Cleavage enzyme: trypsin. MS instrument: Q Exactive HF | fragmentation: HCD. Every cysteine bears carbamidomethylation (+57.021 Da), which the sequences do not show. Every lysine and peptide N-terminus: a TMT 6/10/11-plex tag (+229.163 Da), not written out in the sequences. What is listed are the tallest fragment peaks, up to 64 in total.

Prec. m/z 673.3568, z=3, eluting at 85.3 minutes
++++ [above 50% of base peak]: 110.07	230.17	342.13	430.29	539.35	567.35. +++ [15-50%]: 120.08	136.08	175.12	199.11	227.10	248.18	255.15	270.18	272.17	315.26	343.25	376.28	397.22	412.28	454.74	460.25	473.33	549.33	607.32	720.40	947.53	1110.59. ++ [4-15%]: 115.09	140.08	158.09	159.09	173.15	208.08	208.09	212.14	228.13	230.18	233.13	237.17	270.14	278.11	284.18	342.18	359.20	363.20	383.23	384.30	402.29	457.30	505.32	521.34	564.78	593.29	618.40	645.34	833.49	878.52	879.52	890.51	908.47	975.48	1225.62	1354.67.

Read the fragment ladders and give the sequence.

Precursor m/z 673.3568 at 3+ works out to 2017.049 Da neutral mass.

y ladder, read from the C-terminal end, beginning with water plus a proton (19.018):
y1 175.12: +156.10 = R
y2 272.17: +97.05 = P
y3 359.20: +87.03 = S
y4 460.25: +101.05 = T
y5 607.32: +147.07 = F
y6 720.40: +113.08 = L/I
y7 833.49: +113.09 = L/I
y8 890.51: +57.02 = G
y9 947.53: +57.02 = G
y10 1110.59: +163.06 = Y
y11 1225.62: +115.03 = D
y12 1354.67: +129.05 = E
From the last y ion up to MH+: 663.39 = a gap of unknown composition

The b series is read from the N-terminus and starts from a proton (1.007):
b1 343.25: +342.24 = L/I with the terminal +229.16
b2 430.29: +87.04 = S
b3 567.35: +137.06 = H
b 908.47: +341.12 = a gap of unknown composition

Given the precursor mass, the b ion at 567.35 and the y ion at 1354.67 break bonds that are 97.04 apart: P

Peptide matched to the spectrum: LSHPEDYGGLIFTSPR, computed mass 2017.047 Da. Note that the steps do not separate L from I.

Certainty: 0.99
What each peak is: 110.07 imm H, 120.08 imm F, 136.08 imm Y, 158.09 y1-17, 175.12 y1, 199.11 PE-28 internal, 227.10 PE internal, 228.13 GGL internal, 230.17 whole tag, 255.15 y2-17, 272.17 y2, 278.11 YGG internal, 284.18 b3^2, 315.26 a1, 342.13 PED internal, 342.18 y3-17, 343.25 b1, 359.20 y3, 397.22 b5^2, 402.29 a2, 412.28 b2-18, 430.29 b2, 454.74 b6^2, 460.25 y4, 539.35 a3, 549.33 b3-18, 564.78 b8^2, 567.35 b3, 593.29 b9^2, 607.32 y5, 720.40 y6, 833.49 y7, 890.51 y8, 908.47 b6, 947.53 y9, 1110.59 y10, 1225.62 y11, 1354.67 y12